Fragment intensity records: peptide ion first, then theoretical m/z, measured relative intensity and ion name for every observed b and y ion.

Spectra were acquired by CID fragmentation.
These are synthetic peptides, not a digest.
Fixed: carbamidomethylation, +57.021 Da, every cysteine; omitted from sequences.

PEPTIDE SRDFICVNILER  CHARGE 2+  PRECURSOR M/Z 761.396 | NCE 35
244.140 7 b2
304.162 5 y2
359.167 28 b3
372.224 2 y6++
417.246 10 y3
439.713 3 b7++
452.239 1 y7++
506.236 9 b4
530.330 13 y4
553.277 9 b9++
582.316 9 y9++
609.819 5 b10++
619.320 16 b5
644.373 26 y5
674.340 5 b11++
743.441 73 y6
779.350 5 b6
878.419 12 b7
903.472 80 y7
992.462 24 b8
1016.556 35 y8
1105.546 33 b9
1163.624 100 y9
1218.630 22 b10
1278.651 54 y10
1347.673 70 b11

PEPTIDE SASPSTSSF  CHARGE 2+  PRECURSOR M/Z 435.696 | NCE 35
159.076 10 b2
166.086 81 y1
246.108 34 b3
253.118 21 y2
340.150 46 y3
343.161 6 b4
430.193 19 b5
441.198 4 y4
528.230 8 y5
531.241 49 b6
618.273 15 b7
625.283 91 y6
705.305 100 b8
712.315 11 y7
783.352 1 y8

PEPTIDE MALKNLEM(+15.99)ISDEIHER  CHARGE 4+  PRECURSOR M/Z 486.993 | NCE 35
147.745 1 y3+++
175.119 5 y1
185.440 1 y4+++
203.085 6 b2
221.114 2 y3++
228.454 1 y5+++
266.796 1 y6+++
277.656 3 y4++
295.807 1 y7+++
304.162 1 y2
316.169 1 b3
333.502 2 y8+++
336.199 1 b6++
342.177 2 y5++
382.513 5 y9+++
399.691 2 y6++
400.720 5 b7++
425.528 1 y10+++
441.220 3 y3
443.207 13 y7++
463.222 2 y11+++
474.238 3 b8++
499.749 9 y8++
501.237 1 y12+++
530.780 8 b9++
543.935 11 y13+++
547.937 1 b14+++
554.305 1 y4
558.307 1 b5
573.266 22 y9++
574.296 3 b10++
581.630 99 y14+++
605.309 100 y15+++
631.810 1 b11++
637.788 4 y10++
671.391 1 b6
683.347 1 y5
694.330 1 y11++
696.331 2 b12++
751.351 4 y12++
798.374 1 y6
800.433 2 b7
815.399 1 y13++
821.402 1 b14++
871.941 1 y14++
885.406 1 y7
907.459 1 y15++
947.469 1 b8
998.490 1 y8
1060.553 1 b9
1145.526 1 y9
1147.585 1 b10

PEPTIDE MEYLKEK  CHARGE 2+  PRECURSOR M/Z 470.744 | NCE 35
147.113 2 y1
259.171 1 y4++
261.090 31 b2
276.155 3 y2
340.703 5 y5++
404.250 9 y3
405.224 7 y6++
424.154 11 b3
517.334 15 y4
537.238 3 b4
665.333 1 b5
680.398 100 y5
794.375 8 b6
809.440 26 y6

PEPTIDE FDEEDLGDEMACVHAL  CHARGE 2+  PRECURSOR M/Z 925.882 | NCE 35
263.103 1 b2
340.198 8 y3
392.145 3 b3
439.266 4 y4
521.188 5 b4
523.226 1 y9++
551.736 1 y10++
599.297 36 y5
608.278 1 y11++
636.215 10 b5
665.792 1 y12++
670.334 38 y6
730.313 1 y13++
749.299 21 b6
794.835 7 y14++
801.375 28 y7
806.320 9 b7
824.816 8 b14++
852.348 1 y15++
860.335 11 b15++
930.417 3 y8
1045.444 21 y9
1050.390 14 b9
1102.466 100 y10
1181.430 19 b10
1215.550 28 y11
1252.467 25 b11
1330.577 22 y12
1412.498 6 b12
1459.619 7 y13
1511.567 11 b13
1588.662 1 y14
1648.625 1 b14
1703.689 1 y15
1719.662 1 b15

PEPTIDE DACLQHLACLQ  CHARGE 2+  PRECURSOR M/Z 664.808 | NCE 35
260.160 21 y2
347.102 6 b3
363.155 1 b6++
371.189 2 y6++
419.697 1 b7++
420.191 46 y3
435.219 1 y7++
455.216 2 b8++
460.186 4 b4
491.228 8 y4
535.231 27 b9++
571.776 17 y9++
588.245 6 b5
591.773 37 b10++
604.312 8 y5
607.294 6 y10++
725.304 9 b6
741.371 12 y6
838.388 18 b7
869.430 8 y7
909.425 100 b8
982.514 8 y8
1069.455 59 b9
1142.545 1 y9
1182.539 85 b10
1213.582 1 y10

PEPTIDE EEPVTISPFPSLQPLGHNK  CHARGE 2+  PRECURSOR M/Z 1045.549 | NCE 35
356.145 2 b3
398.215 1 y3
455.214 7 b4
455.236 7 y4
545.804 2 y10++
556.261 4 b5
568.320 1 y5
619.338 4 y11++
665.373 34 y6
667.864 4 y12++
669.345 12 b6
711.380 11 y13++
756.377 6 b7
767.922 4 y14++
793.432 4 y7
818.446 20 y15++
853.430 1 b8
867.981 1 y16++
906.516 3 y8
915.475 1 b17++
916.507 100 y17++
972.497 5 b18++
993.548 3 y9
1000.499 7 b9
1090.600 34 y10
1097.551 1 b10
1184.583 1 b11
1237.669 5 y11
1297.667 4 b12
1334.722 69 y12
1421.754 92 y13
1425.726 11 b13
1534.838 10 y14
1635.863 8 b15
1635.885 8 y15
1692.884 1 b16
1734.954 1 y16
1829.943 1 b17
1832.006 2 y17
1943.986 1 b18

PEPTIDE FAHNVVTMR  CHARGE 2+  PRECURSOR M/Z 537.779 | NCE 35
175.119 7 y1
219.113 1 b2
235.611 1 b4++
253.641 1 y4++
285.145 1 b5++
303.176 1 y5++
306.159 2 y2
356.172 10 b3
360.197 1 y6++
407.207 9 y3
428.727 100 y7++
464.245 6 y8++
470.215 10 b4
506.276 20 y4
569.283 8 b5
605.344 12 y5
668.352 5 b6
719.387 27 y6
769.399 1 b7
856.446 5 y7
900.440 4 b8
927.483 2 y8

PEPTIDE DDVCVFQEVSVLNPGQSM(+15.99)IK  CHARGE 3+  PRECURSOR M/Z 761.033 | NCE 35
231.061 1 b2
260.197 1 y2
330.130 1 b3
340.176 1 y6++
407.232 2 y3
490.160 2 b4
494.264 2 y4
502.266 2 y9++
589.229 7 b5
595.316 2 y11++
622.323 8 y5
644.850 53 y12++
679.344 8 y6
709.371 4 y13++
736.297 2 b6
773.401 2 y14++
776.397 3 y7
864.356 3 b7
890.440 2 y8
896.469 17 y16++
976.484 6 y17++
993.398 100 b8
1003.524 5 y9
1083.532 2 y19++
1102.593 1 y10
1179.499 1 b10
1189.625 2 y11
1278.567 1 b11
1288.693 21 y12
1391.651 1 b12
1545.794 1 y14
1602.747 1 b14
1787.827 1 b16

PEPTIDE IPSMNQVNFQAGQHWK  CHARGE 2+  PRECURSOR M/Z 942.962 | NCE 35
298.176 2 b3
333.192 7 y2
429.217 3 b4
470.251 12 y3
501.251 1 y8++
543.260 6 b5
558.273 6 y9++
598.310 4 y4
607.807 1 y10++
655.331 25 y5
671.318 10 b6
726.368 33 y6
728.858 8 y12++
770.387 15 b7
776.870 33 b14++
794.378 20 y13++
837.894 35 y14++
854.427 15 y7
869.910 37 b15++
884.429 12 b8
886.420 100 y15++
1001.495 25 y8
1031.498 7 b9
1115.538 83 y9
1159.556 10 b10
1214.607 33 y10
1230.594 10 b11
1287.615 2 b12
1342.665 17 y11
1415.674 13 b13
1456.708 17 y12
1552.733 18 b14
1587.749 5 y13
1674.781 13 y14
1738.812 2 b15
1771.833 1 y15

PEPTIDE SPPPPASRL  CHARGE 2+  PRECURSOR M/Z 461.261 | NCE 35
132.102 1 y1
185.092 7 b2
223.640 1 y4++
272.166 2 y5++
282.145 3 b3
288.203 1 y2
320.692 3 y6++
369.219 100 y7++
375.235 1 y3
379.198 1 b4
395.714 3 b8++
417.745 7 y8++
446.272 1 y4
476.250 1 b5
543.325 2 y5
547.287 1 b6
634.320 1 b7
640.378 9 y6
737.430 32 y7
790.421 1 b8
834.483 1 y8

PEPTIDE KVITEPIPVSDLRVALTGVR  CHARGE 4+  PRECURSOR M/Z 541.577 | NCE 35
166.108 1 y3++
171.131 1 b3++
175.119 1 y1
216.632 1 y4++
228.171 1 b2
273.174 1 y5++
274.187 1 y2
286.176 1 b5++
291.187 1 y8+++
331.209 1 y3
334.703 3 b6++
341.255 1 b3
358.227 1 y7++
367.224 1 y10+++
396.235 1 y11+++
429.258 1 y12+++
432.257 1 y4
436.277 1 y8++
439.771 1 b8++
442.302 1 b4
461.609 100 y13+++
489.305 1 b9++
492.819 3 y9++
499.303 1 y14+++
516.643 1 b14+++
531.654 1 y15+++
532.821 2 b10++
540.322 1 b15+++
545.341 1 y5
550.333 1 y10++
571.345 5 b5
574.668 1 y16+++
590.335 1 b11++
593.849 3 y11++
608.351 1 y17+++
611.700 3 b17+++
616.378 1 y6
630.707 1 b18+++
643.383 2 y12++
646.877 1 b12++
663.730 1 b19+++
668.398 8 b6
691.909 40 y13++
715.446 1 y7
724.927 1 b13++
748.451 1 y14++
774.461 1 b14++
781.482 22 b7
809.980 1 b15++
861.499 1 y16++
866.522 1 b16++
871.547 1 y8
878.535 1 b8
945.557 1 b18++
968.565 1 y18++
977.603 1 b9
984.631 1 y9
1018.099 1 y19++
1064.635 1 b10
1179.662 1 b11

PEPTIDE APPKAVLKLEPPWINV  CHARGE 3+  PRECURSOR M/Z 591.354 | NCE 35
169.097 1 b2
232.129 9 y2
233.145 1 b5++
339.221 1 b7++
345.213 2 y3
394.245 1 b4
403.268 1 b8++
459.810 1 b9++
465.282 1 b5
524.332 22 b10++
531.293 1 y4
564.350 1 b6
572.858 3 b11++
604.856 1 y10++
621.384 1 b12++
628.345 1 y5
654.390 1 y11++
677.434 1 b7
714.424 44 b13++
725.398 9 y6
753.956 1 y13++
770.966 100 b14++
802.482 1 y14++
805.529 1 b8
827.988 74 b15++
854.441 1 y7
918.614 1 b9
967.525 1 y8
1047.656 1 b10
1095.620 1 y9